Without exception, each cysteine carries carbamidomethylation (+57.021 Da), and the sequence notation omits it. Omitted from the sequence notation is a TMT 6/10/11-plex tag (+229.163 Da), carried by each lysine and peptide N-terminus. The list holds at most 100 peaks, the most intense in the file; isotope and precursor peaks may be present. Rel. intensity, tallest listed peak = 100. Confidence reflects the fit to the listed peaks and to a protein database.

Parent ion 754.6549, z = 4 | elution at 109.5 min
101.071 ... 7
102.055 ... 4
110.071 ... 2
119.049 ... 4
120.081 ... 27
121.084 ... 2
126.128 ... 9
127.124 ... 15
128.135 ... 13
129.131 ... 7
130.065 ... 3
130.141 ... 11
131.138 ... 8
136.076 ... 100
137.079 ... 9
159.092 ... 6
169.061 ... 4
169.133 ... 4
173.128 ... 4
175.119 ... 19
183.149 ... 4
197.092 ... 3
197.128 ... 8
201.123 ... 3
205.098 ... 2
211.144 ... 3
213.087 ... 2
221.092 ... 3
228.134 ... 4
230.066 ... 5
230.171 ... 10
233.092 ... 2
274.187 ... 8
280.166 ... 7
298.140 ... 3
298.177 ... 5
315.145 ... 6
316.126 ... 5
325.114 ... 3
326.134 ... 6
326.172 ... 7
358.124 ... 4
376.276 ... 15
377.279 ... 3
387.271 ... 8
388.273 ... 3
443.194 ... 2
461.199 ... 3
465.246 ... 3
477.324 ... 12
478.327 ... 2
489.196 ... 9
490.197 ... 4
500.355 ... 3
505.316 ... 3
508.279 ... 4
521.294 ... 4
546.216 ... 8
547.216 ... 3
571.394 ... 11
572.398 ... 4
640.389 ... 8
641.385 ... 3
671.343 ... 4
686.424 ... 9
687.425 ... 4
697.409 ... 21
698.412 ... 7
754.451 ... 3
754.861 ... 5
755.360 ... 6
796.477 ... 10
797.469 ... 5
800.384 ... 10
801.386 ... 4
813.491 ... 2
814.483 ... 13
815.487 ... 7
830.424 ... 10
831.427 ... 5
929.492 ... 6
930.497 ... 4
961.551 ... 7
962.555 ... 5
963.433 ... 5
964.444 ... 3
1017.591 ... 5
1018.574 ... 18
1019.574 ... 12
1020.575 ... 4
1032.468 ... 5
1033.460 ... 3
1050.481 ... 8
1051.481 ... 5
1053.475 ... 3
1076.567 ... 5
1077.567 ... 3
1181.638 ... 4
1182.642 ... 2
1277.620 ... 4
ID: FMYEYSINYGQAPLSLLVGYTK
Estimated confidence: almost certain
Chemical formula: C137[13C]8H217N27[15N]2O38S
Mass error: +1.2 ppm
Backbone bonds with an ion: 9 of 21
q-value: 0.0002
Protein: Vitamin D-binding protein (GC, A0A8P0TJY2)
Species: Canis lupus
Neutral mass: 3014.590 Da
Residues the ladder does not order: F1-M2, Y5-S6, I7-L17
Interpreted peaks: imm Q 101.07; imm E 102.06; imm F 120.08; imm F M+1 121.08; tag reporter 126.13; tag reporter 127.12; tag reporter 128.14; tag reporter 129.13; tag reporter 130.14; tag reporter 131.14; imm Y 136.08; imm Y M+1 137.08; SI-CO internal 173.13; PL-CO internal 183.15; SI internal 201.12; PL internal 211.14; YG internal 221.09; IN internal 228.13; intact tag 230.17; PLS-H2O internal 280.17; PLS internal 298.18; y1 376.28; y1 M+1 377.28; y2 477.32; y2 M+1 478.33; b2 508.28; y3 640.39; b3 671.34; y4 697.41; y4 M+1 698.41; y5 796.48; b4 800.38; b4 M+1 801.39; y17-NH3²⁺ 1018.57; b6-H2O 1032.47; b6 1050.48; b6 M+1 1051.48

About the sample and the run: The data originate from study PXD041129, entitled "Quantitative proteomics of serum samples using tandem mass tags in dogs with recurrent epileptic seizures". Sample organism: Canis lupus. The sample: material: serum. The digestion used trypsin. Source instrument: Q Exactive.